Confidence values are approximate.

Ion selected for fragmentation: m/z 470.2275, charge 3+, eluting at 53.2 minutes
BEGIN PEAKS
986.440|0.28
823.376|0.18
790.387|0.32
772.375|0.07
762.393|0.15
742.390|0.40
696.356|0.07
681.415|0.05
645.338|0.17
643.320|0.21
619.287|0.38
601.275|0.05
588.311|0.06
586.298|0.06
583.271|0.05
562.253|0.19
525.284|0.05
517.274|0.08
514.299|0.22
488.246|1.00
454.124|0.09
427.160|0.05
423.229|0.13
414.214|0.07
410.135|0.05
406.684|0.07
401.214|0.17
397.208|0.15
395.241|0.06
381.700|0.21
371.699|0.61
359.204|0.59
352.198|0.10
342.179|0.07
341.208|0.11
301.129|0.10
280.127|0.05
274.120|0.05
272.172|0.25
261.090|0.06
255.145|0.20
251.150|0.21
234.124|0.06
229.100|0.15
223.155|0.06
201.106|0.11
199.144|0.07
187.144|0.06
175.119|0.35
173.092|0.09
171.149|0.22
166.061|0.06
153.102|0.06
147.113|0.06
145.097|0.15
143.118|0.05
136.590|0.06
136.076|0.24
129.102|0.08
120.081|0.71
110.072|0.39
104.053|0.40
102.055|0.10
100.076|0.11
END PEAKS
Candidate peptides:
* ATLHYGFMESPR, almost certain
Modifications: none; Chemical formula: C63H93N17O18S; Monoisotopic mass: 1407.6605 Da; Mass error: +0.1 ppm; Matched intensity: 64%; Bond coverage: 10 of 11; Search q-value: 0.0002; From protein: Probable potassium transport system protein Kup (kup, A0ABX6EJC7); Location: 558-569
Interpreted peaks:
175.119  y1
272.172  y2
136.590  y2++
359.204  y3
488.246  y4
619.287  y5
823.376  y7
986.440  y8
562.253  y9++
173.092  b2
586.298  b5
643.320  b6
790.387  b7
255.145  y2-NH3
342.179  y3-NH3
601.275  y5-H2O
772.375  b7-H2O
145.097  a2
762.393  a7
223.155  internal LH-CO
251.150  internal LH
261.090  internal ME
301.129  internal HY
352.198  internal TLH
414.214  internal LHY
102.055  E immonium
104.053  M immonium
110.072  H immonium
120.081  F immonium
136.076  Y immonium

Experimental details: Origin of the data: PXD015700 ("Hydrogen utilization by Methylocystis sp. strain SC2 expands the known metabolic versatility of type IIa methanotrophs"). The sample was prepared from Methylocystis hydrogenophila. The study tests whether the type IIa methanotroph Methylocystis sp. strain SC2 can use hydrogen together with methane to raise biomass and protein yield. Cultures were grown at different CH4/O2 ratios with or without added H2, and their proteomes were compared by label-free proteomics. Sample conditions: strain: SC2; material: cells. The sample was digested using trypsin. Run on Q Exactive.